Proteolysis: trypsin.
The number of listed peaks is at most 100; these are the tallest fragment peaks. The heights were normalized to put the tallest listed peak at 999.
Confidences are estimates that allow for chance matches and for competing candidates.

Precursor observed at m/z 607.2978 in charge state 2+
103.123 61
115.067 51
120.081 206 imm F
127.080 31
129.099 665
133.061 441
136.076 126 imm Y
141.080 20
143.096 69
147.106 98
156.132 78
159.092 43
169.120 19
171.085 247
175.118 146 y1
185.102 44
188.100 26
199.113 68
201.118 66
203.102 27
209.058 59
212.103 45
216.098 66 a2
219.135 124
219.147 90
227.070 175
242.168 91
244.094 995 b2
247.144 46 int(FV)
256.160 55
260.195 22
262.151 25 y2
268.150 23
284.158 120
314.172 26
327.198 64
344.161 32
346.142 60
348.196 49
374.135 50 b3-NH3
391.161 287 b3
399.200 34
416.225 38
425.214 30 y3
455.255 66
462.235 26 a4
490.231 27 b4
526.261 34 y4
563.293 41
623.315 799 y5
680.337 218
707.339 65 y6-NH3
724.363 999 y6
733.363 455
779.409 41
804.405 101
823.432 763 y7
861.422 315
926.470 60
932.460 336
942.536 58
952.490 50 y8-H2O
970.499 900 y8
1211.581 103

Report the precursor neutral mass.
Computed: 1212.581 Da. Method: (m/z − 1.00728) × 2.

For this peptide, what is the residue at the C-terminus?
R (arginine).

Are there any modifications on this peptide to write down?
No, nothing to report.

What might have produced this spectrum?
DQFVTPTYSR
Reliability: near certain
Runners-up: none close

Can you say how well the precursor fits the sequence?
Computed m/z 607.2960, giving +2.9 ppm error.

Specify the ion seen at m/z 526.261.
Peak m/z 526.261 -> y4: the last 4 residues (TYSR), charge 1+.